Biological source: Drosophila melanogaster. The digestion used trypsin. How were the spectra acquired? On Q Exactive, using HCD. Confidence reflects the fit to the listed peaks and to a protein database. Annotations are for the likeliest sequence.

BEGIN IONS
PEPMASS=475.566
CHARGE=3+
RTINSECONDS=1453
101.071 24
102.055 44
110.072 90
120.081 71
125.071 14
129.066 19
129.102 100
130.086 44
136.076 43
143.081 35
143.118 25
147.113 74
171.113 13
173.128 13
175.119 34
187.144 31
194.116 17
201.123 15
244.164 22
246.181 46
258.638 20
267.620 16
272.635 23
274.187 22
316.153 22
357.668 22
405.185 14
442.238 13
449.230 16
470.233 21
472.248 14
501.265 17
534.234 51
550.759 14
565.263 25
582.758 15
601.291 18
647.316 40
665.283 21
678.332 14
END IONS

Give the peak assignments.
147.113: y1 +K
665.283: y5
534.234: b4
267.620: b4(2+)
647.316: b5 +L
129.102: y1-H2O
130.086: y1-NH3
472.248: y4-CH4SO
601.291: y5-CH4SO
470.233: b4-CH4SO
101.071: immonium Q
102.055: immonium E

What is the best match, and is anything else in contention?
{"TRM[Oxidation]ELLENQM[Oxidation]K": "secure, 99%"}

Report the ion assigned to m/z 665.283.
m/z 665.283 = y5; the last 5 residues (ENQMK), charge 1+.

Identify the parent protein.
ATP-binding cassette sub-family F member 2 (Dmel\CG9281, Q9VXR5), residues 306 to 316.